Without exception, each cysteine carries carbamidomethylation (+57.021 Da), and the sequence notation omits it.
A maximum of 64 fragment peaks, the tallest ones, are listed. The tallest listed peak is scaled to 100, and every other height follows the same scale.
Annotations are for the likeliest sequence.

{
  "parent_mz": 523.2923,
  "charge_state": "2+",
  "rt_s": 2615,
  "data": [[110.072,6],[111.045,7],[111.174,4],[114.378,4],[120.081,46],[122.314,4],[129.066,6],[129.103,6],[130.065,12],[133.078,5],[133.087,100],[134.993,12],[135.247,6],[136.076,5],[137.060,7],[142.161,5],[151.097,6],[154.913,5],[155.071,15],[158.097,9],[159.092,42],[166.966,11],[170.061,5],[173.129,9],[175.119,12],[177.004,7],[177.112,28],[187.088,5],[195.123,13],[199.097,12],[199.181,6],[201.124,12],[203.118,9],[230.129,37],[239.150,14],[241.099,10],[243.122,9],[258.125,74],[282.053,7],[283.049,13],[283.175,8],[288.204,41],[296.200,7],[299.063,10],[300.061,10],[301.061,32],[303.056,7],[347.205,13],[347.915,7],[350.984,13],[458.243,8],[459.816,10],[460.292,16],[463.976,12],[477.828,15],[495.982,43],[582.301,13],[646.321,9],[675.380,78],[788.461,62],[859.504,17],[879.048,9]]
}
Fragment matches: 159.09 is immonium W | 175.12 is y1 | 230.13 is a2 | 258.13 is b2 | 347.21 is y3 | 458.24 is b4 | 460.29 is y4 | 675.38 is y6 | 788.46 is y7 | 859.50 is y8
Peptide call: WAISQLATR
ID confidence: 0.99
PTMs: none; Calculated mass: 1044.5716 Da; Bond coverage: 7 of 8; Source protein: E3 ubiquitin-protein ligase RNF43 (RNF43, Q68DV7); Position in protein: 238-246; Organism: Homo sapiens; Neutral mass: 1044.570 Da

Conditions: Material from Homo sapiens was analysed. The data were collected using HCD fragmentation.